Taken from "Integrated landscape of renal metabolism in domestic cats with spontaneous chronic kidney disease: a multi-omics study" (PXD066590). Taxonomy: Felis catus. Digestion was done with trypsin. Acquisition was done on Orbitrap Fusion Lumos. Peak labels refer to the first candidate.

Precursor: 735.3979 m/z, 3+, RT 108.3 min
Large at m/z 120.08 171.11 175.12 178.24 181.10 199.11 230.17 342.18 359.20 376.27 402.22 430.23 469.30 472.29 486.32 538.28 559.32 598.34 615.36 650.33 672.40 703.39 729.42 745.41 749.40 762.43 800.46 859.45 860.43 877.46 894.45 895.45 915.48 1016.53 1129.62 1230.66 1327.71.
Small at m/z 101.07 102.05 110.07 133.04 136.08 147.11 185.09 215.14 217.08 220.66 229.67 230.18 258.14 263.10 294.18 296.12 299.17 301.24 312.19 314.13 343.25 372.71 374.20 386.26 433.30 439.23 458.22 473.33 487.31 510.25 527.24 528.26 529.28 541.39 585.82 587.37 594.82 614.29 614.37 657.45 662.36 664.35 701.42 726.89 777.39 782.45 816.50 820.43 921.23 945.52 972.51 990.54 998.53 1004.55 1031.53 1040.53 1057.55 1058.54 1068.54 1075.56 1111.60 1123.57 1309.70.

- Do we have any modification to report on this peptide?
  Reportable modification: yes; a TMT 6/10/11-plex tag on K2.

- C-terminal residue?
  Arginine (R)

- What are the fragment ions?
  - y1, 175.12
- y3, 359.20
- y4, 472.29
- y5, 559.32
- y6, 672.40
- y7, 729.42
- y8, 800.46
- y9, 915.48
- y10, 1016.53
- y11, 1129.62
- y12, 1230.66
- y13, 1327.71
- b2, 486.32
- b3, 615.36
- b4, 762.43
- b5, 877.46
- b5^2+, 439.23
- b7, 1075.56
- b7^2+, 538.28
- b8^2+, 594.82
- y3-NH3, 342.18
- y8-H2O, 782.45
- y10-H2O, 998.53
- y11-H2O, 1111.60
- y13-H2O, 1309.70
- b2-NH3, 469.30
- b3-NH3, 598.34
- b4-NH3, 745.41
- b4-H2O^2+, 372.71
- b5-H2O, 859.45
- b5-NH3, 860.43
- b5-H2O^2+, 430.23
- b7-H2O, 1057.55
- b7-H2O^2+, 529.28
- b8-H2O^2+, 585.82
- a1, 101.07
- a3, 587.37
- int. GL, 171.11
- int. PT-H2O, 181.10
- int. PS, 185.09
- int. PT, 199.11
- int. TI, 215.14
- int. TD, 217.08
- int. GLS, 258.14
- int. FD, 263.10
- int. PTI-H2O, 294.18
- int. DPT-H2O, 296.12
- int. PTI, 312.19
- int. DPT, 314.13
- int. K[+229.1629]E, 487.31
- int. PTITD, 528.26
- int. K[+229.1629]EFD, 749.40
- Imm-E, 102.05
- Imm-F, 120.08
- whole tag, 230.17
- b7-H2O isotope, 1058.54

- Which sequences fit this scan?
  QK[+229.1629]EFDPTITDAGLSLPSR - 0.99

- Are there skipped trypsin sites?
  Total missed: 1 (after K2).

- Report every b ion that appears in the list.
  b2, b3, b4, b5, b7 and b8.

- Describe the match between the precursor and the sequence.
  m/z (calc) = 735.3969; error = +1.4 ppm.